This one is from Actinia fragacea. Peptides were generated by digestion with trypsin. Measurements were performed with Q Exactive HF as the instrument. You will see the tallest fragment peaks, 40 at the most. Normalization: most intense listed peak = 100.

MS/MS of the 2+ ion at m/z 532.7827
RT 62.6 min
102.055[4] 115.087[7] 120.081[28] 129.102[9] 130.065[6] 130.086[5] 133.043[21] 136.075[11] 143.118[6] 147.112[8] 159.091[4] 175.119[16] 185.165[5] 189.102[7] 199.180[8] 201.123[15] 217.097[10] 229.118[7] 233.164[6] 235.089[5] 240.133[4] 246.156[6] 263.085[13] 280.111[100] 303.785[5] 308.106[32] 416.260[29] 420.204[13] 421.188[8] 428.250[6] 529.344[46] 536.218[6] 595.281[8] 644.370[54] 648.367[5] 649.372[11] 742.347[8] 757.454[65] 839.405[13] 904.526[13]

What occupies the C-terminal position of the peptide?
Arginine (R)

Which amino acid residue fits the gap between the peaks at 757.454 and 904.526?
The distance between the peaks is 147.072, which fits the residue mass of phenylalanine (F), 147.068.

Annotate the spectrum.
175.12 y_1; 246.16 y_2; 416.26 y_4; 529.34 y_5; 644.37 y_6; 757.45 y_7; 904.53 y_8; 308.11 b_2; 421.19 b_3; 536.22 b_4; 133.04 a_1; 280.11 a_2; 201.12 int LD-CO; 229.12 int LD; 120.08 imm F

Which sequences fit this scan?
C[+57.0215]FLDIGLAR
Chance of being right: 0.99

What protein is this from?
Large ribosomal subunit protein uL18 (LOC116297726, A0A6P8I247, Actinia tenebrosa), residues 144 to 152; it is shared, with other genes numbering 1.

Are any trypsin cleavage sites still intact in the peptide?
None were missed.

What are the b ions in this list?
b2, b3 and b4.